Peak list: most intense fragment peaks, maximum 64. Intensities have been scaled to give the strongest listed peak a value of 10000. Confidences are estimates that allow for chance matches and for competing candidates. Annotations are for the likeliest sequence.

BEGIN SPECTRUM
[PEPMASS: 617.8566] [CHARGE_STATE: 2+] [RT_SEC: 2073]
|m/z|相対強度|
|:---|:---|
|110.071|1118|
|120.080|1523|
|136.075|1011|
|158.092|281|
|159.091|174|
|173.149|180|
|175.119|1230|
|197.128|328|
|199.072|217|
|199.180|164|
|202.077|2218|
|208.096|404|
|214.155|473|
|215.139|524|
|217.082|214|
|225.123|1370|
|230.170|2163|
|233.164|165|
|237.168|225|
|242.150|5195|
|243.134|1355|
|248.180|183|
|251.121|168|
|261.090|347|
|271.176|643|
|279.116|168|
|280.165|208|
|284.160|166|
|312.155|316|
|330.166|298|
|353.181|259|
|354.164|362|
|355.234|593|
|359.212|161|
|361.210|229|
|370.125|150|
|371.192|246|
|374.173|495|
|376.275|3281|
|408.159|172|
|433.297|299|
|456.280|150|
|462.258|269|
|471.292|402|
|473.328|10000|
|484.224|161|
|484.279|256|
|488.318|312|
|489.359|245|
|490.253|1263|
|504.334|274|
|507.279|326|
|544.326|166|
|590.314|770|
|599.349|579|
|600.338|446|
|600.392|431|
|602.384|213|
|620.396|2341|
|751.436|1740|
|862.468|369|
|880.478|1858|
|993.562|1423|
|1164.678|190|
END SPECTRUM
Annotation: 376.28 = y1 | 473.33 = y2 | 620.40 = y3 | 751.44 = y4 | 880.48 = y5 | 993.56 = y6 | 242.15 = b2 | 355.23 = b3 | 484.28 = b4 | 602.38 = y3-H2O | 862.47 = y5-H2O | 225.12 = b2-NH3 | 214.16 = a2 | 456.28 = a4 | 215.14 = IE-CO internal | 243.13 = IE internal | 251.12 = MF-CO internal | 261.09 = EM internal | 279.12 = MF internal | 353.18 = QIE-H2O internal | 371.19 = QIE internal | 374.17 = IEM internal | 408.16 = EMF internal | 120.08 = immonium F | 230.17 = tag ion
Peptide candidates:
#1 LQIEMFPK(tmt)	99%
Modified residues: a TMT 6/10/11-plex tag on K8; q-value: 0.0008

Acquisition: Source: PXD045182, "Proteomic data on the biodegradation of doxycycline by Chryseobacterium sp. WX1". Organism(s): Chryseobacterium sp. P567. Conditions of this sample: strain: WX1; material: cells; time: 24 h; medium: doxycycline degradation medium. The proteins had been digested by trypsin. Instrument and fragmentation method: Orbitrap Exploris 480, HCD.